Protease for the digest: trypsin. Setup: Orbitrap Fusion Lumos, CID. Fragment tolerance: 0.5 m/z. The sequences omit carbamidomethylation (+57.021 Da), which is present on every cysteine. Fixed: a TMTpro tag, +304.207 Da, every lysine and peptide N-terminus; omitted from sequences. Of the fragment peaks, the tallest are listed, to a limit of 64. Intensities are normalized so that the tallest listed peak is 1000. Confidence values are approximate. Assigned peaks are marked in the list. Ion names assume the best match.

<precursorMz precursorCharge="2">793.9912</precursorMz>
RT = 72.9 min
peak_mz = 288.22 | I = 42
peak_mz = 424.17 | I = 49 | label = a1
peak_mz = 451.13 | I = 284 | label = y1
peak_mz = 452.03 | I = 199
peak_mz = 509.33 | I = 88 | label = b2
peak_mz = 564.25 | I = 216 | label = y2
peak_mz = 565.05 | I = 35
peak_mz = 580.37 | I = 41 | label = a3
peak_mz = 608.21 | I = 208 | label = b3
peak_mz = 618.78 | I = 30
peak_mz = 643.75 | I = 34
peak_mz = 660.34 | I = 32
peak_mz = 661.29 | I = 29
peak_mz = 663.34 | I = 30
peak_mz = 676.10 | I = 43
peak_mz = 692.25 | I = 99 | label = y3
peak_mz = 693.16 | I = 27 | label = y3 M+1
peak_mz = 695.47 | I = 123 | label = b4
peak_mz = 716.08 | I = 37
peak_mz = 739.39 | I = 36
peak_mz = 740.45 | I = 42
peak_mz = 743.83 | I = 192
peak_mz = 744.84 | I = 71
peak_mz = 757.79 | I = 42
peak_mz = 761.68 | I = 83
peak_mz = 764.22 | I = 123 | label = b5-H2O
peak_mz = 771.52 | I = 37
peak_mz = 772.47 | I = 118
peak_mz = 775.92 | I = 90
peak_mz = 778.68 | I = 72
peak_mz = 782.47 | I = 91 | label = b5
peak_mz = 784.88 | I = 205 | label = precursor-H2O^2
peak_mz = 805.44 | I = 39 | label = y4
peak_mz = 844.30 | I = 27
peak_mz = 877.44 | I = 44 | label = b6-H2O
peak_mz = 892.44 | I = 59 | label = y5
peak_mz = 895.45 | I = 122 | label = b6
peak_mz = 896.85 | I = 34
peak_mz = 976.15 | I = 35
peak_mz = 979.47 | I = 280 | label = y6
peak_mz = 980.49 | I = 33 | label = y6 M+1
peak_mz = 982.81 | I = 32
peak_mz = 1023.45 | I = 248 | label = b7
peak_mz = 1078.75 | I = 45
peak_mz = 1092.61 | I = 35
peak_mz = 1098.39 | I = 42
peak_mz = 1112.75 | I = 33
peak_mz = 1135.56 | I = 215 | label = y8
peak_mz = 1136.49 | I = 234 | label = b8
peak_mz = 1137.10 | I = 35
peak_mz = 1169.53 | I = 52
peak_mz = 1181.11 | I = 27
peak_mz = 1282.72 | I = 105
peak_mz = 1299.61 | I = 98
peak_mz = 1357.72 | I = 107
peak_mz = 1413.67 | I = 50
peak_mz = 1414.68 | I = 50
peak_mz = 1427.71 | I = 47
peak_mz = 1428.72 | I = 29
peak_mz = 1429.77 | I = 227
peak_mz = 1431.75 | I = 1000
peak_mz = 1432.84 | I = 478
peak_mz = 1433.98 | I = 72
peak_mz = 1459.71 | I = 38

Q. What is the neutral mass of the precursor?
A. 1585.968 Da, calculated as (m/z − 1.00728) × 2.

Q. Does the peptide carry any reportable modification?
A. Modifications to report: none.

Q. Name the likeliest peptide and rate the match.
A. FGVSSLQLK, very high

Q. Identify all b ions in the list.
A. b2, b3, b4, b5, b6, b7 and b8.

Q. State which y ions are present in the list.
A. y1, y2, y3, y4, y5, y6 and y8.